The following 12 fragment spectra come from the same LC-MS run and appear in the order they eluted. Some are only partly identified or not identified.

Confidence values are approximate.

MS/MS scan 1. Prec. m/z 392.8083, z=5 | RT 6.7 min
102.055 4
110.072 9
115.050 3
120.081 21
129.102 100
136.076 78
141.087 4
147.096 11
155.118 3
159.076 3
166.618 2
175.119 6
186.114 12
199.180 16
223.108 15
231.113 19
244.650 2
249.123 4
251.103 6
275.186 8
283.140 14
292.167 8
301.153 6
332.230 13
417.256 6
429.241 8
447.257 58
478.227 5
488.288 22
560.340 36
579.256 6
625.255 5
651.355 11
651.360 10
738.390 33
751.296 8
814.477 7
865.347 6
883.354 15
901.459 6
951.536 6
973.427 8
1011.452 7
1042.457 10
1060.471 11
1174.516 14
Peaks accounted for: {"y3": 332.23, "y3++": 166.62, "y4": 447.26, "y5": 560.34, "b2": 292.17, "b4": 478.23, "b9": 973.43, "b10": 1060.47, "b11": 1174.52, "y1-H2O": 129.10, "b10-H2O": 1042.46, "int N(deam)GK": 301.15, "imm(E)": 102.06, "imm(H)": 110.07, "imm(Y)": 136.08}
What it could be:
1. YKGEVSHDGSNLIIN(deam)GKK, 0.40
2. something unlisted, 0.60

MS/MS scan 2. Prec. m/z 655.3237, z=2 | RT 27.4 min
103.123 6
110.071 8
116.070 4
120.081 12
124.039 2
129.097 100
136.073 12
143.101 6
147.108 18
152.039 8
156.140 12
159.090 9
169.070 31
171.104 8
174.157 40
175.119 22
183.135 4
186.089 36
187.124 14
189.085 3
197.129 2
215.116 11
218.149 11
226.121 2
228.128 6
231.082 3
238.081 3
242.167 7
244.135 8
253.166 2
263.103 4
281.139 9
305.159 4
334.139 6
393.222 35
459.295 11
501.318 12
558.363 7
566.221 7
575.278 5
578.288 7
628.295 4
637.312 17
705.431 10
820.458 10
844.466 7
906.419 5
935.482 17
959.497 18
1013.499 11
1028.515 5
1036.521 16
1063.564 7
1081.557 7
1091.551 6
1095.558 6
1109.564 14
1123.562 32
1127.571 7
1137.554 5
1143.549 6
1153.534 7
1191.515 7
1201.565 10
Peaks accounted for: {"y2": 218.15, "y4": 459.30, "y5": 558.36, "y6": 705.43, "y7": 820.46, "y8": 935.48, "y9": 1036.52, "y10": 1123.56, "b2": 186.09, "imm(F)": 120.08}
What it could be:
1. GQSTDDFVQLAK at M+1, 0.99
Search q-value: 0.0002

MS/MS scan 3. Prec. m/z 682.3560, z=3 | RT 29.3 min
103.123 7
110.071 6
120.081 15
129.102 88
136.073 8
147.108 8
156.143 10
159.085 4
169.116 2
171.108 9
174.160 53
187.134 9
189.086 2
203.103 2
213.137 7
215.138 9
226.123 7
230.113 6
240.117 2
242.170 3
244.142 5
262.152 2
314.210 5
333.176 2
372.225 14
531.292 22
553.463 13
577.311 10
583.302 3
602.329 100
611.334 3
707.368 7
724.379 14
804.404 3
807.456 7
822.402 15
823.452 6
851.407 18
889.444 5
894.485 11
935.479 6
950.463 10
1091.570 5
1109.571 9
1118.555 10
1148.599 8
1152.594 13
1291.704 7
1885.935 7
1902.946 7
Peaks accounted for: {"y3": 372.23, "y6": 707.37, "y7": 822.40, "y8": 935.48, "b5": 577.31, "b6": 724.38, "b7": 823.45, "b8": 894.49, "b10": 1109.57, "y1-H2O": 129.10, "y5-H2O": 602.33, "b10-H2O": 1091.57, "imm(H)": 110.07, "imm(F)": 120.08}
What it could be:
1. KPDVHFVATNIDSTFPQK at M+1, 0.90
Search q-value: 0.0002

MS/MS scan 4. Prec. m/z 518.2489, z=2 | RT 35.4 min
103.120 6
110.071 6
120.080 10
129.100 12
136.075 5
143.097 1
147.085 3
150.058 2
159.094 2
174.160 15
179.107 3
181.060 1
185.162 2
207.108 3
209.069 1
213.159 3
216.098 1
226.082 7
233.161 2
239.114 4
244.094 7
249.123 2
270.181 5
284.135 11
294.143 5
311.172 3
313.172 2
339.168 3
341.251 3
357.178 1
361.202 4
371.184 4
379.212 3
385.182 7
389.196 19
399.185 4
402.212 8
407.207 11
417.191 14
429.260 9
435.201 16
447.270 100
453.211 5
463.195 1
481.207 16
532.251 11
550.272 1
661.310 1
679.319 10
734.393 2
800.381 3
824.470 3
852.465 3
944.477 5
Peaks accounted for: {"y2": 284.14, "y3": 385.18, "y4": 532.25, "y5": 679.32, "b2": 244.09, "b3": 357.18, "y5-H2O": 661.31, "b2-H2O": 226.08, "b3-H2O": 339.17, "a2": 216.10, "imm(H)": 110.07, "imm(F)": 120.08}
What it could be:
1. ENLFFTHQ, 0.99
Precursor mass error: +1.1 ppm; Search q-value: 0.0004; Peptide ends: one end was not made by the enzyme

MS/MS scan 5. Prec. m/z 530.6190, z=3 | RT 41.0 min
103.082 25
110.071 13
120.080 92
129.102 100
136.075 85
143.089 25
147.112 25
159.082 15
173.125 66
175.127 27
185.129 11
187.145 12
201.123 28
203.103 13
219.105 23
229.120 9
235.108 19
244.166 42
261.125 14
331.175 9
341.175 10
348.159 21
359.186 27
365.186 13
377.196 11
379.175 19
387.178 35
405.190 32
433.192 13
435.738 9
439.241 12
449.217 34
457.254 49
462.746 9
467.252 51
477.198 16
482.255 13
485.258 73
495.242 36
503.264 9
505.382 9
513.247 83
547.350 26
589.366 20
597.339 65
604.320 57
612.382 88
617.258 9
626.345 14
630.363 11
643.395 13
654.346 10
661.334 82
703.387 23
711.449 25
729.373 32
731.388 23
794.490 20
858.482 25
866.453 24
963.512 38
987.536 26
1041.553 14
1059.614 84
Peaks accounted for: {"y4": 457.25, "y5": 604.32, "y6": 703.39, "y7": 866.45, "y8": 963.51, "y8++": 482.26, "b6": 626.35, "y4-H2O": 439.24, "y13-H2O++": 729.37, "a2": 187.15, "int PPYVFG": 661.33, "imm(F)": 120.08, "imm(Y)": 136.08}
What it could be:
1. LTTVNPPYVFGPQR at M+1, 0.65
2. LTTVN(deam)PPYVFGPQR, 0.10
3. something unlisted, 0.25

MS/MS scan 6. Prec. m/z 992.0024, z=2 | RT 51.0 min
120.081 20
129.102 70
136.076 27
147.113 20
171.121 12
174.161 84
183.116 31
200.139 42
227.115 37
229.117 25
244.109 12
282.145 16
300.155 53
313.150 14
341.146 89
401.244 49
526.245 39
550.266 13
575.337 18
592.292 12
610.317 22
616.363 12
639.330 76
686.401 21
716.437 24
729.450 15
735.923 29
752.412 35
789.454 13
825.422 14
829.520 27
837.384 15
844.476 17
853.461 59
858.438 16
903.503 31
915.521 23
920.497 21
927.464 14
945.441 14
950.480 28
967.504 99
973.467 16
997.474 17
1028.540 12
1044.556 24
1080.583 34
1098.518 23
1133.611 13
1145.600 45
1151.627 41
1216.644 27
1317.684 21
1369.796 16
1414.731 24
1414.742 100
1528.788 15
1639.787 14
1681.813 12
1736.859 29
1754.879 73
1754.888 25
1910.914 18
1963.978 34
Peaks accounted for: {"y1": 147.11, "y5": 616.36, "y6": 729.45, "y7": 844.48, "y8": 915.52, "y9": 1044.56, "y10": 1145.60, "y11": 1216.64, "y12": 1317.68, "y13": 1414.74, "y14": 1528.79, "y16": 1754.88, "y17++": 927.46, "b2": 229.12, "y1-H2O": 129.10, "y16-H2O": 1736.86, "int ADI": 300.16, "int NPT": 313.15, "int PEN": 341.15}
What it could be:
1. Q(deam)VPENPTATEADIQDILK, 0.55
2. QVPENPTATEADIQDILK at M+1, 0.35

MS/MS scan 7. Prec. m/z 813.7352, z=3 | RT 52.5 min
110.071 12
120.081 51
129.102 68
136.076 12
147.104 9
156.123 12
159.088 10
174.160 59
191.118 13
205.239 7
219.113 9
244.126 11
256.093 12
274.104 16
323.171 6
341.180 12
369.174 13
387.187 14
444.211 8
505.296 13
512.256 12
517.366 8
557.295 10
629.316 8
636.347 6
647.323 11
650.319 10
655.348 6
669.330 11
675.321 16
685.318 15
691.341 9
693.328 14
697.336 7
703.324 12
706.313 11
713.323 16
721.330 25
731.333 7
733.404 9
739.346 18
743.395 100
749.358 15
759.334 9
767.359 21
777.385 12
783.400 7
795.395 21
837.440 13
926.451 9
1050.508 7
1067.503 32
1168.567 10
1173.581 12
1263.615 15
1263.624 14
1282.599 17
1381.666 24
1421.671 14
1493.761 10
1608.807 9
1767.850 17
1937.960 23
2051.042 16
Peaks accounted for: {"y5": 669.33, "y7": 926.45, "y9": 1168.57, "y10": 1282.60, "y11": 1381.67, "y11++": 691.34, "y13++": 783.40, "y15": 1767.85, "y17": 1937.96, "y18": 2051.04, "b3": 274.10, "b4": 387.19, "b6": 557.30, "y1-H2O": 129.10, "b3-H2O": 256.09, "b4-H2O": 369.17, "b15-H2O": 1493.76, "imm(H)": 110.07}
What it could be:
1. EGSILGLSDAIVNNQWAHQQEK at M+2, 0.90
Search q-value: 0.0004

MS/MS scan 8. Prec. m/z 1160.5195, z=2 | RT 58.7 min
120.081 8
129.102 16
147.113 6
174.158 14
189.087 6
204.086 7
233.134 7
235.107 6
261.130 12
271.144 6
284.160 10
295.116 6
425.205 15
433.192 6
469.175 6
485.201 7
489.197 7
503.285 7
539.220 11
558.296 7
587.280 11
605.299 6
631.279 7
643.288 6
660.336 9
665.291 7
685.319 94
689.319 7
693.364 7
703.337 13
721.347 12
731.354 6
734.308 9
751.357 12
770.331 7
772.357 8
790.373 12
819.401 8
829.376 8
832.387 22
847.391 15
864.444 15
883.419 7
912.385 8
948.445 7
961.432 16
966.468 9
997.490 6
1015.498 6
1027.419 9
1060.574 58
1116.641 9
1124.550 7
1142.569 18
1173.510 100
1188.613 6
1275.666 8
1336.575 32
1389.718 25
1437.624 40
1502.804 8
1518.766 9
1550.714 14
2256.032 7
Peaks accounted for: {"y1": 147.11, "y3": 425.21, "y5": 685.32, "y6": 832.39, "y7": 961.43, "y9": 1173.51, "y10": 1336.58, "y11": 1437.62, "y12": 1550.71, "b2": 189.09, "b8": 883.42, "y1-H2O": 129.10, "b3-H2O": 284.16, "b6-H2O": 605.30, "b9-H2O": 966.47, "int SF": 235.11, "int SSFM(ox)": 469.18, "int PDEF": 489.20, "imm(F)": 120.08}
What it could be:
1. TSLSSFM(ox)ITYPDEFPYYDK, 0.99
Precursor mass error: -2.1 ppm; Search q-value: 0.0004; Peptide ends: one end was not made by the enzyme

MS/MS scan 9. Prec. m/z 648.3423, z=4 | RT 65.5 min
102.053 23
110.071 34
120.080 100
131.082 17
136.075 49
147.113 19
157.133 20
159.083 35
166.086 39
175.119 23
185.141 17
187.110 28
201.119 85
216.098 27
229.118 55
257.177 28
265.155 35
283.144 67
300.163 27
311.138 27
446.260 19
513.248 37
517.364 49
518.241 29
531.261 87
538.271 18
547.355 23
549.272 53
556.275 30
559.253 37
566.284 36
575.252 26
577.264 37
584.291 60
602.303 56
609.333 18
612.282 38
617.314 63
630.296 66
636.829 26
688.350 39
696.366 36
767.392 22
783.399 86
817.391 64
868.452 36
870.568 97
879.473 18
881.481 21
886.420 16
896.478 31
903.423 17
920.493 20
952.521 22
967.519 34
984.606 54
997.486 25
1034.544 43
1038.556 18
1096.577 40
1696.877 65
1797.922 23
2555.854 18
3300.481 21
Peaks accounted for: {"y1": 175.12, "y7": 920.49, "y8": 1034.54, "y10++": 636.83, "y14": 1696.88, "y15": 1797.92, "b2": 229.12, "imm(E)": 102.05, "imm(H)": 110.07, "imm(F)": 120.08}
What it could be:
1. LDALLEHTPIVDTHNDFAWLIR at M+1, 0.90
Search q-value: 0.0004

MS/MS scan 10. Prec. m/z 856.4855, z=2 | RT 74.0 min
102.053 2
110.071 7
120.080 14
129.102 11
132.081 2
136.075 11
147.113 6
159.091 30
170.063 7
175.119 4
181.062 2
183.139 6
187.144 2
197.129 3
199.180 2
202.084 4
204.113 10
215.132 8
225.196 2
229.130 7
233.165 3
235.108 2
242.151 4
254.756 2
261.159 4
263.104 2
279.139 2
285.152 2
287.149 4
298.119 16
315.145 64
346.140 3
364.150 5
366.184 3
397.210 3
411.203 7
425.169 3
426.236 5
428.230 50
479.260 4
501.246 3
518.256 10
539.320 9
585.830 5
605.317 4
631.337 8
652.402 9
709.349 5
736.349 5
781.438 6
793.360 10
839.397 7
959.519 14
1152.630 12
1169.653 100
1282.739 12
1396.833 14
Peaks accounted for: {"y1": 147.11, "y2": 261.16, "y4": 518.26, "y5": 631.34, "y8": 959.52, "y10": 1169.65, "y11": 1282.74, "b2": 315.15, "b3": 428.23, "y1-H2O": 129.10, "y10-NH3": 1152.63, "b2-NH3": 298.12, "b3-NH3": 411.20, "a2": 287.15, "int QL": 242.15, "int PLSQ": 426.24, "int PLSQL": 539.32, "int PLSQLI": 652.40, "imm(W)": 159.09}
What it could be:
1. WQLIPLSQLIEQNK at M+2, 0.99
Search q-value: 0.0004

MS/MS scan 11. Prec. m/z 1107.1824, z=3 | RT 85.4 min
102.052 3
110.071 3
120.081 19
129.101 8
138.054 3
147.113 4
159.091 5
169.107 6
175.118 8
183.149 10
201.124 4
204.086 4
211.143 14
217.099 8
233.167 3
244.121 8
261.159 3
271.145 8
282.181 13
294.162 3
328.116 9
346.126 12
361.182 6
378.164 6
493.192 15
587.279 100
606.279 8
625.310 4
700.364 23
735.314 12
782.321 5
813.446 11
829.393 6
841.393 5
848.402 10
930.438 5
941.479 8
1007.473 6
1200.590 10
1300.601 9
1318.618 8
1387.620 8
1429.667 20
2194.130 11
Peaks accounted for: {"y1": 175.12, "y3": 361.18, "y5": 587.28, "y6": 700.36, "y7": 813.45, "y11": 1200.59, "y13": 1429.67, "b3": 346.13, "b4": 493.19, "b5": 606.28, "b6": 735.31, "b7": 848.40, "b11": 1387.62, "b3-H2O": 328.12, "int LP-CO": 183.15, "int IS": 201.12, "int LP": 211.14, "int FI-CO": 233.17, "int FI": 261.16, "int TEF": 378.16, "imm(F)": 120.08}
What it could be:
1. DTEFIELYDNFISTTVNDDGSQLLPEGER at M+2, 0.90
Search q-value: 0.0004

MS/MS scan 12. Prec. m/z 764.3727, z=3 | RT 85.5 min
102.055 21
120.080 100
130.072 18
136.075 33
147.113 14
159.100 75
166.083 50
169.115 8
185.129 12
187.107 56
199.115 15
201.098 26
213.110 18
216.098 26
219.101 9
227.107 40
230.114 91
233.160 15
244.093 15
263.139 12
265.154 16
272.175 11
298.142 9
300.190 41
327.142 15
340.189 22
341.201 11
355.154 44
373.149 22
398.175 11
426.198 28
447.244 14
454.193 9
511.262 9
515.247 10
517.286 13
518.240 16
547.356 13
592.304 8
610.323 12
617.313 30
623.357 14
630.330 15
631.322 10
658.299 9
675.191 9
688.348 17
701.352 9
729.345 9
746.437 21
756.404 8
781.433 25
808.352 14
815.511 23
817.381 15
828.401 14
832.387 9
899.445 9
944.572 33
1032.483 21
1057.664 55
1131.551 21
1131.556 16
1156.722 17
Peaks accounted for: {"y2": 230.11, "b4": 518.24, "b5": 617.31, "b6": 688.35, "b9": 1032.48, "b10": 1131.55, "a2": 272.18, "int SVL": 300.19, "imm(E)": 102.06, "imm(F)": 120.08, "imm(Y)": 136.08}
What it could be:
1. WIM(ox)AVAESQVFSVLFYSSPN, 0.80
2. W(ox)IMAVAESQVFSVLFYSSPN, 0.05

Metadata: Digested with trypsin.